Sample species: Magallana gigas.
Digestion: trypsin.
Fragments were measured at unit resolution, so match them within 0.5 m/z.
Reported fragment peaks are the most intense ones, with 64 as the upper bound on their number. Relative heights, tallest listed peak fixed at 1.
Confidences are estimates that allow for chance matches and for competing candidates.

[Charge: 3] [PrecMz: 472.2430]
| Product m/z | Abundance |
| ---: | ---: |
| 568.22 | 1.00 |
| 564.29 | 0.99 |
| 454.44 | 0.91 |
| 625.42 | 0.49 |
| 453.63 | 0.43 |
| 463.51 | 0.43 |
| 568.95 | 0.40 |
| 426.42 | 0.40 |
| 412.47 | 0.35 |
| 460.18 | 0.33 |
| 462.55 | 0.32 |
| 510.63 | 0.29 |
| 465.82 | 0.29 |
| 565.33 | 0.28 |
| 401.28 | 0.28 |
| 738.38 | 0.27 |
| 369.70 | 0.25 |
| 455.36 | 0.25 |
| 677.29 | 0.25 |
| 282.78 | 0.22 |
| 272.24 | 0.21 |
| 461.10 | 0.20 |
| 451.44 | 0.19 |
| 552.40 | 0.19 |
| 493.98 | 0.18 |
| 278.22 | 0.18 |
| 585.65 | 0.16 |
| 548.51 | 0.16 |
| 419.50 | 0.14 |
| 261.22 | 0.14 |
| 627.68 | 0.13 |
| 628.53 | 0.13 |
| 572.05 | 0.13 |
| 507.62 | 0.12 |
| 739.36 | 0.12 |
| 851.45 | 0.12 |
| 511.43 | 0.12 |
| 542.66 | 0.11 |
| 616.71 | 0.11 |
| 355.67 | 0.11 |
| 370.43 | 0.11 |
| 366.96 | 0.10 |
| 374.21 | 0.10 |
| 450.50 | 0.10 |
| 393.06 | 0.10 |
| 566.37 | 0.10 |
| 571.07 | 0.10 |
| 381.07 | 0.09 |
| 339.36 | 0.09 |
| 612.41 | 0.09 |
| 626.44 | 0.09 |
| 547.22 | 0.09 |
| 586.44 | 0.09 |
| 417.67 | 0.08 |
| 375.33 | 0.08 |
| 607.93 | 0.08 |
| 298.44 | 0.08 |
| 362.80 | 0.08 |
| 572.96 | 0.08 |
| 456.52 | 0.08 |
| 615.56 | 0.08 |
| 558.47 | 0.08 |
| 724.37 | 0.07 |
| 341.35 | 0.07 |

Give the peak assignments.
272.24	y(2)
401.28	y(3)
564.29	y(4)
282.78	y(4)++
677.29	y(5)
339.36	y(5)++
419.50	y(6)++
738.38	b(6)
369.70	b(6)++
851.45	b(7)
426.42	b(7)++
547.22	y(4)-NH3
565.33	y(4) M+1
739.36	b(6) M+1

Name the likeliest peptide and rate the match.
VLHDIC[Carbamidomethyl]IYEPR - near certain

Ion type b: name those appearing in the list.
b6 and b7.